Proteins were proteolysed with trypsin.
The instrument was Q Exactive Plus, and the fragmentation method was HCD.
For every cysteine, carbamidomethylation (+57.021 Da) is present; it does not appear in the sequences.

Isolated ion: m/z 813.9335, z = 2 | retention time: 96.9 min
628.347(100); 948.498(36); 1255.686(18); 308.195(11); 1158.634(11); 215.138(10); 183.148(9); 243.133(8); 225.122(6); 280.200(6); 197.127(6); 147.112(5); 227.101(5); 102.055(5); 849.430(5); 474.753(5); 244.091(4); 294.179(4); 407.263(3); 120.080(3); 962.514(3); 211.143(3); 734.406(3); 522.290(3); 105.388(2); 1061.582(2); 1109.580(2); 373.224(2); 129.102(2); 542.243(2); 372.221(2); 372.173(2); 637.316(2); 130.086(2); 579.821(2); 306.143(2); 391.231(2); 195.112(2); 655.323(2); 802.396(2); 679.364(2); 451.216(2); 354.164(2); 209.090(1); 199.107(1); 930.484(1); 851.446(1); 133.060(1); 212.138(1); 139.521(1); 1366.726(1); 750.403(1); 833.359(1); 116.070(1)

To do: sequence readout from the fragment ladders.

The precursor at m/z 813.9335, charge 2+, has a neutral mass of 1625.852 Da.

In the y series, reading runs from the C-terminus and begins at water plus a proton (19.018):
y1 147.112: +128.094 = K
y2 294.179: +147.067 = F
y3 407.263: +113.084 = L/I
y4 522.290: +115.027 = D
y5 637.316: +115.026 = D
y6 750.403: +113.087 = L/I
y7 851.446: +101.043 = T
y8 948.498: +97.052 = P
y9 1061.582: +113.084 = L/I
y10 1158.634: +97.052 = P
y11 1255.686: +97.052 = P
From the end of the y ladder to the whole peptide (MH+): 371.17 = a gap that this step does not resolve

The b-ion series, read from the N-terminus, with a start of 1.007 (one proton):
b2 243.133: +242.126 = a gap that may be E + L/I, or K + N (this step gives no order)
b3 372.173: +129.040 = E
b? 679.364: +307.191 = a gap that this step does not resolve

Together the steps give <242.126>EPPLPTLDDLFK, with each open stretch written as its mass. Mass does not tell L from I, so L stands for either.

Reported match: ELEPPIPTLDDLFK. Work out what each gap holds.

Gap 242.126 -> EL (242.127)
The whole peptide comes to 1625.855 Da, against 1625.852 measured.

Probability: 0.99
Peak assignments: y1 +K = 147.112, y2 +F = 294.179, y3 +L = 407.263, y4 +D = 522.290, y5 +D = 637.316, y6 +L = 750.403, y7 +T = 851.446, y8 +P = 948.498, y8 2+ = 474.753, y9 +I = 1061.582, y10 +P = 1158.634, y10 2+ = 579.821, y11 +P = 1255.686, y11 2+ = 628.347, b2 +EL = 243.133, b3 +E = 372.173, b6 +PPI = 679.364, y1-H2O = 129.102, y1-NH3 = 130.086, y8-H2O = 930.484, y12-H2O = 1366.726, b2-H2O = 225.122, b3-H2O = 354.164, b4-H2O = 451.216, a1 = 102.055, a2 = 215.138, internal PI-CO = 183.148, internal PP = 195.112, internal PT = 199.107, internal EP-H2O = 209.090, internal PI = 211.143, internal EP = 227.101, internal PPI = 308.195, internal PTLDD = 542.243, internal PTLDDL = 655.323, F immonium = 120.080